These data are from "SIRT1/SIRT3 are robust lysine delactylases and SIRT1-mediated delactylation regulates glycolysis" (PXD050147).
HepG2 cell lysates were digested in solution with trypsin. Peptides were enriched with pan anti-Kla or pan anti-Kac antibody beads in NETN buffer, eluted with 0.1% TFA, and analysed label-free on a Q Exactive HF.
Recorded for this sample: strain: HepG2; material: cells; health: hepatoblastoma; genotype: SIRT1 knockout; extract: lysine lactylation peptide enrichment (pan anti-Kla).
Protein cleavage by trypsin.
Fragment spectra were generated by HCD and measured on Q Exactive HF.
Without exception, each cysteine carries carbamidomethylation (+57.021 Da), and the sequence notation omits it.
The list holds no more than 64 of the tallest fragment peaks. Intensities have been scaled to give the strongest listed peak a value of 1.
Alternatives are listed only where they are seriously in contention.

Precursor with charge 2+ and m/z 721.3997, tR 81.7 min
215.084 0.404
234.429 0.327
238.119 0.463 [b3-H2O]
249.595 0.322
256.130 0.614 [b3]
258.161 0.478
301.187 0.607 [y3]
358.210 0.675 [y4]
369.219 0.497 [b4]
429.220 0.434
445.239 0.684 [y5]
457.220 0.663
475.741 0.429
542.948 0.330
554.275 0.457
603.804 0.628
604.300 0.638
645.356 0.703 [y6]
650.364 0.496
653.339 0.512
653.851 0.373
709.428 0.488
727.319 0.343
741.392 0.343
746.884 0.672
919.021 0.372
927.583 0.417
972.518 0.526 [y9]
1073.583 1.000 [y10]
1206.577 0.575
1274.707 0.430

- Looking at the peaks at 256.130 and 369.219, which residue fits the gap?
  Observed 113.089, residue mass 113.084, matched to leucine or isoleucine (L/I).

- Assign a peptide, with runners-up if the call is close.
  APSLTDLVK[Lactyl]SGPGK
Probability: 0.90
Alternative assignments: none in contention

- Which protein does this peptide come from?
  Zinc finger protein 609 (ZNF609, O15014), residues 1053 to 1066.

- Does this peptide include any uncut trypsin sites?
  No missed cleavages.